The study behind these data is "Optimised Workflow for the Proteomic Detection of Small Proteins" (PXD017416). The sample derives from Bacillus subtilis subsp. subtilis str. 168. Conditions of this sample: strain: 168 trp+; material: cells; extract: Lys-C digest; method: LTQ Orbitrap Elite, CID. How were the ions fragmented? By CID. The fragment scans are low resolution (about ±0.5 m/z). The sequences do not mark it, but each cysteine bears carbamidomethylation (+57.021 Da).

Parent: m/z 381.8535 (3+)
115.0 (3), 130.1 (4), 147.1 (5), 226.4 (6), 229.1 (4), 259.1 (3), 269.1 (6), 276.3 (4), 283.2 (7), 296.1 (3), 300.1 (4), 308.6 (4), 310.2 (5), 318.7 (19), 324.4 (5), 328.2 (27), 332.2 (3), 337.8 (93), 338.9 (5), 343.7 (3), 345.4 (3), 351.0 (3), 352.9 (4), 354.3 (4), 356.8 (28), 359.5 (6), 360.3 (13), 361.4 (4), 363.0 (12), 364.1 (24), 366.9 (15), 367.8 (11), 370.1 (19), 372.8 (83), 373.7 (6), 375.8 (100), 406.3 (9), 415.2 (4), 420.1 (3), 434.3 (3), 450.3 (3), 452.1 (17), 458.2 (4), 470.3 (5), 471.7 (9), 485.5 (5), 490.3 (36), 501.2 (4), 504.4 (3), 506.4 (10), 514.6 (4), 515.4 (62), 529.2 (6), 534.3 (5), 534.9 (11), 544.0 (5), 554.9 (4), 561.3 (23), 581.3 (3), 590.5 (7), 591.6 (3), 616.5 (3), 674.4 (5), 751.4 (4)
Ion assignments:
375.8  parent-H2O³⁺
337.8  y6²⁺
515.4  y9²⁺
490.3  y4
561.3  y5
318.7  b7-H2O²⁺
452.1  b5-H2O
363.0  y10³⁺
534.9  y10-H2O²⁺
506.4  y9-H2O²⁺
471.7  y8²⁺
406.3  y7²⁺
470.3  b5
674.4  y6
147.1  y1
115.0  b2
Peptide candidates:
1. GGSMHIADLDK [high]
Modifications: none | Matched intensity: 52% | Stretches of unproven order: D8-D10